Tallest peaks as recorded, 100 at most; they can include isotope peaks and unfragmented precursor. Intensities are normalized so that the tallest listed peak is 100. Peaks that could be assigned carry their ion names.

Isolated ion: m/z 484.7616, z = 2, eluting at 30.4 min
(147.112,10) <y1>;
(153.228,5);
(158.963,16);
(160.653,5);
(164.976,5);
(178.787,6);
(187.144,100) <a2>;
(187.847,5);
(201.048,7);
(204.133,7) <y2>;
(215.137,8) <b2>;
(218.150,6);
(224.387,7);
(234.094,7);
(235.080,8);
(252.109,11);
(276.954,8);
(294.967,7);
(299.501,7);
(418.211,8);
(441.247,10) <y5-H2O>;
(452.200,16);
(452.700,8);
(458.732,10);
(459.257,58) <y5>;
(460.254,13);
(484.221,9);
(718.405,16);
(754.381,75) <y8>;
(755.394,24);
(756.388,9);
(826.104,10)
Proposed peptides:
- TLGTHPGTGK (very likely, 90%)
Modified residues: none
Chemical formula: C41H69N13O14
Calculated monoisotopic mass: 967.5087 Da
Error: -0.0 ppm
Matched intensity: 53%
Bond coverage: 4 of 9
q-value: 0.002
Protein: DNA topoisomerase 1 (topA, A0A1Z3NAT3)
Measured neutral mass: 967.509 Da
Residues the ladder does not order: T1-L2, G3-H5, P6-T8

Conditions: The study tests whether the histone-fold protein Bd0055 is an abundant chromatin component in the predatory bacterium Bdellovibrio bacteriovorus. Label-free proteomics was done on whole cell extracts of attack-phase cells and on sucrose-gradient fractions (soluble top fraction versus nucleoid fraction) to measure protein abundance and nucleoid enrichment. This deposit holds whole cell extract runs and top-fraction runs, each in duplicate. Cleaved with trypsin. How were the ions fragmented? By HCD.